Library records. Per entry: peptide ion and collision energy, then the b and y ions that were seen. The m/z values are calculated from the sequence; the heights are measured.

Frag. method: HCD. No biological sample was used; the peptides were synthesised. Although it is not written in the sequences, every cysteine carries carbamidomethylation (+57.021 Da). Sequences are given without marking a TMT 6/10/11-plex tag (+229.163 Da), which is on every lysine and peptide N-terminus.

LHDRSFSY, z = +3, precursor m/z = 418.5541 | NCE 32
182.081 100 y1
240.660 15 b2++
269.113 23 y2
298.174 4 b3++
343.254 44 b1
376.224 53 b4++
419.740 58 b5++
480.313 10 b2
493.274 93 b6++
536.790 72 b7++
595.340 44 b3
659.315 6 y5
774.342 23 y6

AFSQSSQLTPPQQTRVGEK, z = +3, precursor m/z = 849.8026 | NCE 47
301.207 100 b1
376.276 28 y1
448.276 52 b2
505.318 6 y2
535.308 33 b3
562.340 22 y3
636.367 10 y9++
661.408 11 y4
663.366 28 b4
684.893 3 y10++
735.417 1 y11++
750.398 14 b5
837.430 10 b6
965.489 11 b7
993.534 2 b16++
1050.566 2 y17++
1078.573 2 b8
1179.621 2 b9
1271.727 3 y9
1368.780 4 y10

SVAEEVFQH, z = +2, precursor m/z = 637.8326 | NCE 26
156.077 100 y1
284.135 11 y2
317.202 2 b1
416.271 5 b2
431.204 14 y3
487.308 4 b3
530.272 4 y4
616.350 19 b4
659.315 3 y5
745.393 55 b5
844.461 82 b6
991.530 58 b7
1119.588 79 b8

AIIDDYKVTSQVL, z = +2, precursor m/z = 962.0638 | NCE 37
231.170 43 y2
301.207 12 b1
414.291 97 b2
527.375 30 b3
639.379 75 b7++
642.402 59 b4
688.913 22 b8++
739.437 29 b9++
757.429 100 b5
782.953 51 b10++
846.982 52 b11++
896.516 17 b12++
920.493 22 b6
1166.698 18 y8
1281.725 16 y9

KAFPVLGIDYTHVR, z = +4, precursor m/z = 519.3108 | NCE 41
175.119 11 y1
206.127 4 y3++
256.651 3 y4++
274.187 6 y2
294.218 3 b1++
329.736 18 b2++
338.182 3 y5++
395.696 1 y6++
403.270 100 b3++
411.246 10 y3
423.903 1 y11+++
451.797 17 b4++
501.331 60 b5++
512.294 14 y4
557.873 15 b6++
586.384 22 b7++
587.428 2 b1
635.351 1 y11++
658.465 3 b2
675.357 17 y5
700.439 5 b9++
790.384 20 y6
805.534 7 b3
903.468 2 y7
960.490 8 y8
1001.655 2 b5
1073.574 2 y9

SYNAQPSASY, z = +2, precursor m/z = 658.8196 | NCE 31
182.081 13 y1
269.113 13 y2
317.202 3 b1
340.150 2 y3
480.266 7 b2
524.235 19 y5
594.308 24 b3
665.346 35 b4
793.404 100 b5
977.489 9 b7
1048.526 8 b8

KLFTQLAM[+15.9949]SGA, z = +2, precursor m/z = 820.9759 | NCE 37
147.076 4 y2
234.108 5 y3
381.144 3 y4
538.847 100 b5++
587.428 18 b1
595.389 54 b6++
630.908 41 b7++
700.512 8 b2
704.425 2 b8++
847.581 8 b3
948.628 6 b4
1076.687 12 b5
1189.771 5 b6
1260.808 3 b7

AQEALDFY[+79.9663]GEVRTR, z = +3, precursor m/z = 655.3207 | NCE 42
175.119 38 y1
216.638 6 y3++
266.172 36 y4++
276.167 27 y2
301.207 39 b1
330.693 4 y5++
359.204 26 y6++
429.266 55 b2
432.268 4 y3
480.719 6 y7++
531.336 11 y4
554.253 18 y8++
558.308 100 b3
611.766 2 y9++
629.346 72 b4
703.827 1 y11++
717.400 7 y6
742.430 10 b5
857.457 39 b6
960.430 2 y7
1004.525 3 b7
1107.498 2 y8
1222.525 1 y9